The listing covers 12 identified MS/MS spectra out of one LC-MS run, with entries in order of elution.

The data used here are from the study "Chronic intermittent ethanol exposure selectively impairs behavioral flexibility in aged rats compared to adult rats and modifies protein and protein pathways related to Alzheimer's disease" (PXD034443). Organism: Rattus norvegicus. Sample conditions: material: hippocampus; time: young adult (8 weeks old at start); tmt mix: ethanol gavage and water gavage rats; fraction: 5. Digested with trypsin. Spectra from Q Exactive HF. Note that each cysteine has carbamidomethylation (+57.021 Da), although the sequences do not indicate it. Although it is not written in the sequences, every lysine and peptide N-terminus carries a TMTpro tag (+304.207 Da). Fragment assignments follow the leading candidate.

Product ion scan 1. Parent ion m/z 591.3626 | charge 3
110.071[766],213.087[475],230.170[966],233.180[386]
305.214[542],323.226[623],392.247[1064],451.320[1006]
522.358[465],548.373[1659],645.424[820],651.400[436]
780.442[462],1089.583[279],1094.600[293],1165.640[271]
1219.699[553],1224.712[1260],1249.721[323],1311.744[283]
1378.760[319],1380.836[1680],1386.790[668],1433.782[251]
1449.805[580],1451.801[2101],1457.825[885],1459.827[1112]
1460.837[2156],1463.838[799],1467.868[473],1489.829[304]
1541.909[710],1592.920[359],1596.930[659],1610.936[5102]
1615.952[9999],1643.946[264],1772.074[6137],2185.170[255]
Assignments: {"y1+ +K": 451.320, "y2+ +A": 522.358, "y3+ +E": 651.400, "y4+ +E": 780.442, "y7+ +PAK": 1380.836, "b1+ +S": 392.247, "parent+": 1772.074, "cleaved tag": 305.214}
Possible peptides:
#1 SPAKEEAK, 90%
Calculated monoisotopic mass: 1771.0661 Da; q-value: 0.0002; Taxon: Rattus norvegicus

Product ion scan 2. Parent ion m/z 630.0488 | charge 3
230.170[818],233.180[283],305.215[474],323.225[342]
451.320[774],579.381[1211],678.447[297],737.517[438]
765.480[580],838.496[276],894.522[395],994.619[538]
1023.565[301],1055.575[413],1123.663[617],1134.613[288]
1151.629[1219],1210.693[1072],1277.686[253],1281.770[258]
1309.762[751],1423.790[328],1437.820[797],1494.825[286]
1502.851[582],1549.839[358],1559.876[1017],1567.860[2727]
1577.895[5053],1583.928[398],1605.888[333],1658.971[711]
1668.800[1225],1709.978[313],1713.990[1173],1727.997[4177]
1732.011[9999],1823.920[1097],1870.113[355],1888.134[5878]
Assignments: {"y1+ +K": 451.320, "y2+ +Q": 579.381, "y3+ +V": 678.447, "y4+ +S": 765.480, "y5+ +E": 894.522, "y6+ +E": 1023.565, "y7+ +Q": 1151.629, "b1+ +K": 737.517, "b3+ +QE": 994.619, "b4+ +E": 1123.663, "b5+ +S": 1210.693, "b6+ +V": 1309.762, "b7+ +Q": 1437.820, "a6+": 1281.770, "parent+": 1888.134, "cleaved tag": 305.215}
Possible peptides:
#1 KQEESVQK, 99%
Calculated monoisotopic mass: 1887.1247 Da; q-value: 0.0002; Taxon: Rattus norvegicus

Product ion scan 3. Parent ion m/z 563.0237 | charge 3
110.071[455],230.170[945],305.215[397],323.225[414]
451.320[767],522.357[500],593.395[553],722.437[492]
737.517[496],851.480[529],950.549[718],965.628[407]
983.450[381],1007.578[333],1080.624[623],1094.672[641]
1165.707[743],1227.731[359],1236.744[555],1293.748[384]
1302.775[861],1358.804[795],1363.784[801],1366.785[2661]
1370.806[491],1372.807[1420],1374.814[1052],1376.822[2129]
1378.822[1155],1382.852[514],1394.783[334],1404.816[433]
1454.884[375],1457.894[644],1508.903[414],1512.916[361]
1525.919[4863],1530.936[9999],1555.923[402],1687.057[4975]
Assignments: {"y1+ +K": 451.320, "y2+ +A": 522.357, "y3+ +A": 593.395, "y4+ +E": 722.437, "y5+ +E": 851.480, "y6+ +V": 950.549, "b1+ +K": 737.517, "b3+ +VE": 965.628, "b4+ +E": 1094.672, "b5+ +A": 1165.707, "b6+ +A": 1236.744, "parent+": 1687.057, "cleaved tag": 305.215}
Possible peptides:
#1 KVEEAAK, 90%
Calculated monoisotopic mass: 1686.0498 Da; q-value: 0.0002

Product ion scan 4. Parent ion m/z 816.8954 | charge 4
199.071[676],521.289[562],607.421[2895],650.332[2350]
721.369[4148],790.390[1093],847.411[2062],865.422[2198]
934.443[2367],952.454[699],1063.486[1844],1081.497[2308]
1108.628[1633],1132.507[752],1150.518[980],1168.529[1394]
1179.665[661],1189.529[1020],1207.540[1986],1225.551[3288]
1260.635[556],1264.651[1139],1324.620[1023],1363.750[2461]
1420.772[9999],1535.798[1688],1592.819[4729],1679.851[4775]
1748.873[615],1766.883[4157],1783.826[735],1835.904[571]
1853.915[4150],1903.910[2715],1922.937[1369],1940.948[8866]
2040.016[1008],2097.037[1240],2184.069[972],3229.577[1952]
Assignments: {"y2+ +KR": 607.421, "y7+": 1108.628, "y8+ +A": 1179.665, "y10+ +PS": 1363.750, "y11+ +G": 1420.772, "y12+ +D": 1535.798, "y13+ +G": 1592.819, "y14+ +S": 1679.851, "y15+ +S": 1766.883, "y16+ +S": 1853.915, "y17+ +S": 1940.948, "y18+ +V": 2040.016, "y19+ +G": 2097.037, "y20+ +S": 2184.069, "b2+ +SE": 521.289, "b3+ +E": 650.332, "b4+ +A": 721.369, "b6+ +SG": 865.422, "b7+ +S": 952.454, "b8+ +E": 1081.497, "b9+ +S": 1168.529, "b10+ +G": 1225.551, "b11+ +V": 1324.620, "y15-H2O+": 1748.873, "y16-H2O+": 1835.904, "y17-H2O+": 1922.937, "b5-H2O+": 790.390, "b6-H2O+": 847.411, "b7-H2O+": 934.443, "b8-H2O+": 1063.486, "b9-H2O+": 1150.518, "b10-H2O+": 1207.540}
Possible peptides:
#1 SEEASGSESGVSSSSGDGPSAGSEIDKR, 99%
Calculated monoisotopic mass: 3263.5523 Da; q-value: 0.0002; Taxon: Rattus norvegicus

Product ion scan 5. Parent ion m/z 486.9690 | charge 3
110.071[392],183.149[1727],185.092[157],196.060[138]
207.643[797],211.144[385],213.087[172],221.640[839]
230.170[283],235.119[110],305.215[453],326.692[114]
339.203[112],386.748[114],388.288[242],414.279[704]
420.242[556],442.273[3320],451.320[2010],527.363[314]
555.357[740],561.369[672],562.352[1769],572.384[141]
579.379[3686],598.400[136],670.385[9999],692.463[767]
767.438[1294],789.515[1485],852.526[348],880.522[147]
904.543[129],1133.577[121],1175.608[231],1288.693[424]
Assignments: {"y1+ +K": 451.320, "y2+ +Q": 579.379, "y3+ +I": 692.463, "y4+ +P": 789.515, "y5+ +D": 904.543, "b1+ +H": 442.273, "b1++": 221.640, "b2+ +I": 555.357, "b3+ +D": 670.385, "b4+ +P": 767.438, "b5+ +I": 880.522, "y2-H2O+": 561.369, "y2-NH3+": 562.352, "y4-NH3++": 386.748, "b3-H2O++": 326.692, "a1+": 414.279, "a2+": 527.363, "a5+": 852.526, "internal PI-CO": 183.149, "internal DP-CO": 185.092, "internal PI": 211.144, "internal DP": 213.087, "internal PIQ": 339.203, "imm H": 110.071, "cleaved tag": 305.215}
Possible peptides:
#1 HIDPIQK, 99%
Calculated monoisotopic mass: 1457.8851 Da; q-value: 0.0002; Taxon: Rattus norvegicus

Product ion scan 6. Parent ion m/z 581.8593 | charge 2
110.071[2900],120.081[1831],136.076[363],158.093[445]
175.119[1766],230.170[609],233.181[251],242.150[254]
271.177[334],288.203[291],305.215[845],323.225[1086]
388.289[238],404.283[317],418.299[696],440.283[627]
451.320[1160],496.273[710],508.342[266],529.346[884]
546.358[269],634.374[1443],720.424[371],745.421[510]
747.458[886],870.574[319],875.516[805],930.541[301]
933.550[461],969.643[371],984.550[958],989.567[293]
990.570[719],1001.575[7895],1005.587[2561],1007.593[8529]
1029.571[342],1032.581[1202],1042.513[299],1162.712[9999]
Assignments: {"y1+ +R": 175.119, "y2+ +L": 288.203, "y4+ +LQ": 529.346, "y6+ +SE": 745.421, "b1+ +L": 418.299, "b3+ +SE": 634.374, "b4+ +L": 747.458, "b5+ +Q": 875.516, "y1-NH3+": 158.093, "y2-NH3+": 271.177, "parent+": 1162.712, "cleaved tag": 305.215}
Possible peptides:
#1 LSELQLR, 90%
Calculated monoisotopic mass: 1161.7042 Da; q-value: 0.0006

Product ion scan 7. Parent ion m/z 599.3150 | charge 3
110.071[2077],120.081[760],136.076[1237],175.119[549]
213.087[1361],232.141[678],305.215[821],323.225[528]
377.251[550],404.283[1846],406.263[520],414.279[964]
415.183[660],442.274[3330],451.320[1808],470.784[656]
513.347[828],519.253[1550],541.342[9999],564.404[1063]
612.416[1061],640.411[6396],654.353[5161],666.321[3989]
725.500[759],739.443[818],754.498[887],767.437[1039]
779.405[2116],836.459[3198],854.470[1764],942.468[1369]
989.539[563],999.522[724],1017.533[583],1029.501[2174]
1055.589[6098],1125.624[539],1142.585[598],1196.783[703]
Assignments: {"y1+ +R": 175.119, "y2+ +G": 232.141, "y5+ +GTE": 519.253, "y6+ +F": 666.321, "y7+ +I": 779.405, "y8+ +Y": 942.468, "y9+ +S": 1029.501, "y10+ +I": 1142.585, "b1+ +H": 442.274, "b3+ +PD": 654.353, "b4+ +I": 767.437, "b5+ +S": 854.470, "b6+ +Y": 1017.533, "b5-H2O+": 836.459, "b6-H2O+": 999.522, "a1+": 414.279, "a4+": 739.443, "a6+": 989.539, "internal PD": 213.087, "imm H": 110.071, "imm F": 120.081, "imm Y": 136.076, "cleaved tag": 305.215}
Possible peptides:
#1 HPDISYIFGTEGR, 99%
Calculated monoisotopic mass: 1794.9225 Da; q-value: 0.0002; Taxon: Rattus norvegicus

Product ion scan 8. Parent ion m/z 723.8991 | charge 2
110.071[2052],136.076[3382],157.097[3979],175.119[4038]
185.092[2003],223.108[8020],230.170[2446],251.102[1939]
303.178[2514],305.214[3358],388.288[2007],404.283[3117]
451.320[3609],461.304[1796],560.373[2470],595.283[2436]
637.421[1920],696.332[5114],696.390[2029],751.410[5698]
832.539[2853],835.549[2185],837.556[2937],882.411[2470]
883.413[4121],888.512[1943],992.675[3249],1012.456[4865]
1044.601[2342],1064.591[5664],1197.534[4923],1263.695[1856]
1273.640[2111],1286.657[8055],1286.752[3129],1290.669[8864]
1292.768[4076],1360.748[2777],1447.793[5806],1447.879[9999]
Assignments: {"y1+ +R": 175.119, "y6+": 751.410, "b3+ +IYD": 696.390, "y8-NH3+": 1012.456, "imm Y": 136.076, "cleaved tag": 305.214}
Possible peptides:
#1 IYDYNSVIR, 90%
Calculated monoisotopic mass: 1445.7839 Da; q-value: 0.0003

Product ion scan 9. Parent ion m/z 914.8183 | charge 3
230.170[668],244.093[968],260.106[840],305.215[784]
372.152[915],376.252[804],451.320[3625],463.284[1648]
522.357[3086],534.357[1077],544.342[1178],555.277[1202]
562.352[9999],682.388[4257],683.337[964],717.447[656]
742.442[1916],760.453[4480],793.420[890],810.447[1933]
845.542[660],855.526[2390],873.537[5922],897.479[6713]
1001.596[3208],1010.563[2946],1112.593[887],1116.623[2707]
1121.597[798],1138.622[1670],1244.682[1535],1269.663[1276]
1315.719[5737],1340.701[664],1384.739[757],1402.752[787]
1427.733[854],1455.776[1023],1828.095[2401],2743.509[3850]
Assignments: {"y1+ +K": 451.320, "y2+ +A": 522.357, "y3+ +C": 682.388, "y4+ +Q": 810.447, "y5+ +S": 897.479, "y6+ +L": 1010.563, "y7+ +Q": 1138.622, "y8+ +M": 1269.663, "y9+ +A": 1340.701, "y10+ +S": 1427.733, "b1+ +A": 376.252, "b2+ +S": 463.284, "b3+ +V": 562.352, "b5+ +PT": 760.453, "b6+ +I": 873.537, "b7+ +Q": 1001.596, "b8+ +D": 1116.623, "b9+ +Q": 1244.682, "b10+ +A": 1315.719, "b11+ +S": 1402.752, "y4-NH3+": 793.420, "y7-NH3+": 1121.597, "b3-H2O+": 544.342, "b5-H2O+": 742.442, "b6-H2O+": 855.526, "b11-H2O+": 1384.739, "b12-H2O+": 1455.776, "a3+": 534.357, "a6+": 845.542, "internal QD": 244.093, "internal MQ": 260.106, "internal QDQ": 372.152, "internal PTIQD": 555.277, "internal PTIQDQ": 683.337, "cleaved tag": 305.215}
Possible peptides:
#1 ASVPTIQDQASAMQLSQCAK, 99%
Calculated monoisotopic mass: 2741.4337 Da; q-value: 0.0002

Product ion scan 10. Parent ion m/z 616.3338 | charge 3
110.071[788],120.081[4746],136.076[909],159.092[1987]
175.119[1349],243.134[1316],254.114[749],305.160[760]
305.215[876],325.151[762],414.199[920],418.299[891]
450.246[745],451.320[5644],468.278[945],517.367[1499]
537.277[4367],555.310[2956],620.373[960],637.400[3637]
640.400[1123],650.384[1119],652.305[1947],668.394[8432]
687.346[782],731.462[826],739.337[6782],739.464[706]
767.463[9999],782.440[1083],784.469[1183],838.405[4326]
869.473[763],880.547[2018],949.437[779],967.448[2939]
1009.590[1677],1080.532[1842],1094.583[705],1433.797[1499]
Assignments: {"y1+ +R": 175.119, "y4+ +GAF": 450.246, "y5+ +S": 537.277, "y6+ +D": 652.305, "y7+ +S": 739.337, "y8+ +V": 838.405, "y9+ +E": 967.448, "y10+ +L": 1080.532, "b1+ +Y": 468.278, "b2+ +S": 555.310, "b3+ +L": 668.394, "b4+ +V": 767.463, "b5+ +L": 880.547, "b6+ +E": 1009.590, "y2-NH3+": 305.160, "y9-H2O+": 949.437, "b3-H2O+": 650.384, "a3+": 640.400, "a4+": 739.464, "internal LE": 243.134, "imm F": 120.081, "imm Y": 136.076, "cleaved tag": 305.215}
Possible peptides:
#1 YSLVLEVSDSGAFR, 99%
Calculated monoisotopic mass: 1845.9797 Da; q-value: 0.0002

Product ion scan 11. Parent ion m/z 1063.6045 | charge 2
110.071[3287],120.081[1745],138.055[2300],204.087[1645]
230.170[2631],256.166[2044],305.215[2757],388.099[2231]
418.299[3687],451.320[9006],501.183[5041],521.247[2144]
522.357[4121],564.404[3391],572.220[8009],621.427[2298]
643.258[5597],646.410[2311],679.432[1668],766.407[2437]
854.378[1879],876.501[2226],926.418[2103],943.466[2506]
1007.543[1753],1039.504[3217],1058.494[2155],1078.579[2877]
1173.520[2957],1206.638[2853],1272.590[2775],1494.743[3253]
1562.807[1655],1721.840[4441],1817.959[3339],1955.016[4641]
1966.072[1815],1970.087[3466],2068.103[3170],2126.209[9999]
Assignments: {"y1+ +K": 451.320, "y2+ +L": 564.404, "y3+ +D": 679.432, "b1+ +I": 418.299, "b3+ +ID": 646.410, "b5+ +ET": 876.501, "b6+ +M": 1007.543, "b7+ +A": 1078.579, "b8+ +Q": 1206.638, "b11+ +LQD": 1562.807, "parent+": 2126.209, "cleaved tag": 305.215}
Possible peptides:
#1 IIDETMAQLQDLK, 99%
Calculated monoisotopic mass: 2125.1950 Da; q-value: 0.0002

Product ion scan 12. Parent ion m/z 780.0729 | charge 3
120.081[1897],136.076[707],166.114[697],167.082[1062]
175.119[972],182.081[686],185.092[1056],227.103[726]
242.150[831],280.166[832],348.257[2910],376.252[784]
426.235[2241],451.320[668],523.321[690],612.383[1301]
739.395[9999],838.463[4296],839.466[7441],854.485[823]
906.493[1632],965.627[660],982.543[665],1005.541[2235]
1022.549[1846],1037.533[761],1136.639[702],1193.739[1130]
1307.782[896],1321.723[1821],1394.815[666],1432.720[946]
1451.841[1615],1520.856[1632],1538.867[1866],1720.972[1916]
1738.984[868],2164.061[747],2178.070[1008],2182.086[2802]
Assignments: {"y1+ +R": 175.119, "y2++ +R": 166.114, "y12+": 1432.720, "b5+": 906.493, "b6+ +M": 1037.533}
Possible peptides:
#1 LELMDMIAENVLSEDRR, 90%
Calculated monoisotopic mass: 2337.1993 Da; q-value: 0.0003; Taxon: Rattus norvegicus